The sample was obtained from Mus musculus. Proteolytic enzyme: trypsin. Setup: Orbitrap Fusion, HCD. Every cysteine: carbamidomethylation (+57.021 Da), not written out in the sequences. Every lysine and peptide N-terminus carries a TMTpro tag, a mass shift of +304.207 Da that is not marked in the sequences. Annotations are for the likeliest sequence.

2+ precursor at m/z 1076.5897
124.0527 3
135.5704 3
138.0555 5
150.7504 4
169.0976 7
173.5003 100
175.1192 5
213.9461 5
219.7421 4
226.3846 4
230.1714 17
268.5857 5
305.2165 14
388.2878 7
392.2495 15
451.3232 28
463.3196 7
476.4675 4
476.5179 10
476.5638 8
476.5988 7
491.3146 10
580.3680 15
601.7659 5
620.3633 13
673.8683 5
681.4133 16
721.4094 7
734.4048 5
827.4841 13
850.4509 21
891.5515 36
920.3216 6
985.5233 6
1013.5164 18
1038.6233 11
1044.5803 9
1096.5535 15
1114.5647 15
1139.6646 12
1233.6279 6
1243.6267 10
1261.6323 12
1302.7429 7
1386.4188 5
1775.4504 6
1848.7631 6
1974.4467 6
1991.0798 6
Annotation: y1 +K 451.3232, y2 +E 580.3680, y3 +T 681.4133, y5 +PL 891.5515, y6 +F 1038.6233, y7 +T 1139.6646, y8 +Y 1302.7429, b1 +S 392.2495, b2 +V 491.3146, b3 +E 620.3633, b4 +T 721.4094, b5 +E 850.4509, b6 +Y 1013.5164, b7 +T 1114.5647, b8 +F 1261.6323, b7-H2O 1096.5535, b8-H2O 1243.6267, a2 463.3196, a6 985.5233, intact tag 305.2165
Possible sequences:
- SVETEYTFPLTEK: 0.99
Modifications: only the fixed ones
Elemental formula: C86[13C]14H156N16[15N]4O31
Cleavages seen: 11 of 12
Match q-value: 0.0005
Protein: Large ribosomal subunit protein uL10 (Rplp0, P14869)
Position in protein: 252-264
Taxon: Mus musculus
Precursor neutral mass: 2151.165 Da
Specificity: one end was not made by the enzyme
Residues whose order the peaks leave open: P9-L10